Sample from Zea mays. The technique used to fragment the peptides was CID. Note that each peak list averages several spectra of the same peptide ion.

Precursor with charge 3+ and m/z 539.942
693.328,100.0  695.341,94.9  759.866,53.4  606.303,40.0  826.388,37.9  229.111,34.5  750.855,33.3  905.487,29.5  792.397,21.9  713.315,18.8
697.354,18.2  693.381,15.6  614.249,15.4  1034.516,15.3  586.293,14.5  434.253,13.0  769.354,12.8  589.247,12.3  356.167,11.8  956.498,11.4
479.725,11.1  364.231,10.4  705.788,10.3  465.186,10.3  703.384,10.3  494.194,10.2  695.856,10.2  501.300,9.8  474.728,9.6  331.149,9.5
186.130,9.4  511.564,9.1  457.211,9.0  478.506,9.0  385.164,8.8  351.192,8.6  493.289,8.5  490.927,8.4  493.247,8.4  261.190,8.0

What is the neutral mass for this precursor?
1616.804 Da = 3 × (m/z − 1.00728).

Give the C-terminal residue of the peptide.
Residue: lysine (K).

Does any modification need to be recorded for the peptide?
No, none to report.

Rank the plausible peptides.
VEAFHELVSGDSSLK (99%)

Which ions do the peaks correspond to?
434.253 y4 | 606.303 y6 | 693.328 y7 | 792.397 y8 | 905.487 y9 | 1034.516 y10 | 586.293 y11 2+ | 695.341 y13 2+ | 759.866 y14 2+ | 229.111 b2 | 713.315 b6 | 826.388 b7 | 750.855 y14-H2O 2+ | 356.167 internal-AFH

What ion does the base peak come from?
The ion y7 accounts for m/z 693.328: the last 7 residues (SGDSSLK), charge 1+.

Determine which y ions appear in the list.
y4, y6, y7, y8, y9, y10, y11, y13 and y14.